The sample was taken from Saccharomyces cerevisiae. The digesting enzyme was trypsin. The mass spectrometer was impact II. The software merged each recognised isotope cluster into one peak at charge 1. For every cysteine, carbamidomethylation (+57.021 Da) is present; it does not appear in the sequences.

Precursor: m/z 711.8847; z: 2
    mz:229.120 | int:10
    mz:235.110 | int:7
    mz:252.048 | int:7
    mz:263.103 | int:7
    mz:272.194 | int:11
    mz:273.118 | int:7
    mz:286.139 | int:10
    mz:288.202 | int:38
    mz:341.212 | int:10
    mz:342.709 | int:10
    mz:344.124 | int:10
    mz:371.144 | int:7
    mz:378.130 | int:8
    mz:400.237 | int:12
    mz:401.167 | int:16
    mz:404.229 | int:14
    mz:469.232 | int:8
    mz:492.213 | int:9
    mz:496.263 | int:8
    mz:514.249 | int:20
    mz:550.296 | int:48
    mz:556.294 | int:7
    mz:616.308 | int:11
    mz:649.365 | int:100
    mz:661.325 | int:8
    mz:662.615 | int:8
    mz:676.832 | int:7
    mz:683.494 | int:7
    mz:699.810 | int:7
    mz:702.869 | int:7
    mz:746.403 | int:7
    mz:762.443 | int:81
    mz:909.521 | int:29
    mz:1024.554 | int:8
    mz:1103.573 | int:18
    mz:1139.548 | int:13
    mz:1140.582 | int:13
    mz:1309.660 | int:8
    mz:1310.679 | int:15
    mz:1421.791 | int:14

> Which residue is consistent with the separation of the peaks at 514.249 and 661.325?
That is a gap of 147.076, so it matches phenylalanine (F) (residue mass 147.068).

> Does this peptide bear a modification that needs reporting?
Negative.

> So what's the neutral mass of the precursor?
In daltons, 1421.755, from (m/z − 1.00728) × 2.

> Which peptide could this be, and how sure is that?
1. LGLDDFLVFDLR [confident, 99%]

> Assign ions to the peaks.
263.10 = int(DF), 286.14 = int(GLD), 288.20 = y2, 378.13 = int(DDF), 401.17 = int(GLDD), 514.25 = b5, 550.30 = y4, 649.37 = y5, 661.33 = b6, 702.87 = precursor-H2O(2+), 762.44 = y6, 909.52 = y7, 1024.55 = y8, 1309.66 = y11

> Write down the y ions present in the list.
y2, y4, y5, y6, y7, y8 and y11.

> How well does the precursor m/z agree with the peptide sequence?
Theoretical m/z 711.8850; mass error -0.4 ppm.

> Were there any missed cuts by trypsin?
Zero missed sites.

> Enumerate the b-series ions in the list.
b5 and b6.